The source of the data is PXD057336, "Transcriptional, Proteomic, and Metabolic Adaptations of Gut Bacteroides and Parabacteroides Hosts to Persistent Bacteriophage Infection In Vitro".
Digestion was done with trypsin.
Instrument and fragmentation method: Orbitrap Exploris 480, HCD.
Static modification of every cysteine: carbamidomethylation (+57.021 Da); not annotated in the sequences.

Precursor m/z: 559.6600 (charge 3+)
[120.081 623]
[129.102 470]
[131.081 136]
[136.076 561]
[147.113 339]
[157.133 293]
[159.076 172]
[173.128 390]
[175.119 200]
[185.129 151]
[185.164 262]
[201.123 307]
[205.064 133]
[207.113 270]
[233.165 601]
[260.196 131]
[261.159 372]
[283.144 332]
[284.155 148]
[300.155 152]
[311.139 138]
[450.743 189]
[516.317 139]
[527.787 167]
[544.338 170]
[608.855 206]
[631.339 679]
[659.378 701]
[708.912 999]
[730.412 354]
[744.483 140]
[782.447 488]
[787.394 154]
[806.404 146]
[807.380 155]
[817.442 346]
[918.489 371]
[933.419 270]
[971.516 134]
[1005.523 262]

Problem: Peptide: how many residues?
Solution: The peptide has 15 residues.

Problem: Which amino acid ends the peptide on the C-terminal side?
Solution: R (arginine).

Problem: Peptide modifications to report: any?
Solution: No, none.

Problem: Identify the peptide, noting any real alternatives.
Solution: IFVTEGTGKITINKR
Match probability: 0.99

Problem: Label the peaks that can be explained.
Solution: y1+ (175.119), y10++ (544.338), y11++ (608.855), y12++ (659.378), y13++ (708.912), y14++ (782.447), b2+ (261.159), b8-H2O+ (787.394), a2+ (233.165), imm F (120.081)
Looks chimeric with: LSTSVDGALGAK (2+, m/z 559.81): y1+ (147.113), b2+ (201.123), y6+ (516.317), y7+ (631.339), y8+ (730.412), y9+ (817.442), y10+ (918.489), y11+ (1005.523)